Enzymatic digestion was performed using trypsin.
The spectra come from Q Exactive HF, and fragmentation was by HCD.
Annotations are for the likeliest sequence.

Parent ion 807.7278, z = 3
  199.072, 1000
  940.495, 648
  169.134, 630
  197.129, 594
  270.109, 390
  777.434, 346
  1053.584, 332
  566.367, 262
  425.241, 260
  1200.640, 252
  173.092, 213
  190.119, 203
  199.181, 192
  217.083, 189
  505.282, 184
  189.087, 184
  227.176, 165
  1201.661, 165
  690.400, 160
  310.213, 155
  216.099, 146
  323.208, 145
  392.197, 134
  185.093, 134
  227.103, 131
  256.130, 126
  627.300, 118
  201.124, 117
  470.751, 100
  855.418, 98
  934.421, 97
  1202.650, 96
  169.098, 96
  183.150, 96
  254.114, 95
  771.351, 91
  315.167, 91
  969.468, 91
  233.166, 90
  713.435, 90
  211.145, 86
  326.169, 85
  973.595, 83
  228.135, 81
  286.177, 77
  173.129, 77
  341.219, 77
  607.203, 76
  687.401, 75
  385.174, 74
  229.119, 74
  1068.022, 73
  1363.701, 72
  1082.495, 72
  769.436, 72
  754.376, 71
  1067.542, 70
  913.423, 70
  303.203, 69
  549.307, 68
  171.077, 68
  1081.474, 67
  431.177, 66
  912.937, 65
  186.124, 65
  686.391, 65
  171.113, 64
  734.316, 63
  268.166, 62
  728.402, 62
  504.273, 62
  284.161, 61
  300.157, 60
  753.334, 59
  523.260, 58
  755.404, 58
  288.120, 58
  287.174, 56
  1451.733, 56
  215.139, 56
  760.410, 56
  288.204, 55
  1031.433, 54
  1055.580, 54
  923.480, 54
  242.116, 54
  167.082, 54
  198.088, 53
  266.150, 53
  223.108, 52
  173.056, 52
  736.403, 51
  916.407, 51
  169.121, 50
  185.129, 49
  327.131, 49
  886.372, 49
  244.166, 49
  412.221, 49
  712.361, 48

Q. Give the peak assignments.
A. {"392.20": "y3", "505.28": "y4", "690.40": "y5", "777.43": "y6", "940.50": "y7", "470.75": "y7^2", "1053.58": "y8", "1200.64": "y9", "1363.70": "y10", "855.42": "y14^2", "912.94": "y15^2", "969.47": "y16^2", "1067.54": "y18^2", "217.08": "b2", "288.12": "b3", "385.17": "b4", "712.36": "b7", "760.41": "y6-NH3", "923.48": "y7-NH3", "199.07": "b2-H2O", "270.11": "b3-H2O", "189.09": "a2", "268.17": "int(APV)", "310.21": "int(PVL)", "425.24": "int(PVLD)", "431.18": "int(LDSD)", "549.31": "int(IYSK[+57.0215])", "627.30": "int(PVLDSD)"}

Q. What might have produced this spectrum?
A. DTAPVLDSDGSYFIYSK[+57.0215]LNMK
Chance of being right: 90%

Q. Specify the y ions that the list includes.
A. y3, y4, y5, y6, y7, y8, y9, y10, y14, y15, y16 and y18.

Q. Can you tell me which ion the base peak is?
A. m/z 199.072 is identified as b2-H2O, representing the first 2 residues (DT), charge 1+ after loss of water.

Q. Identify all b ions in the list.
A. b2, b3, b4 and b7.

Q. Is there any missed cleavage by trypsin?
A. Zero missed sites.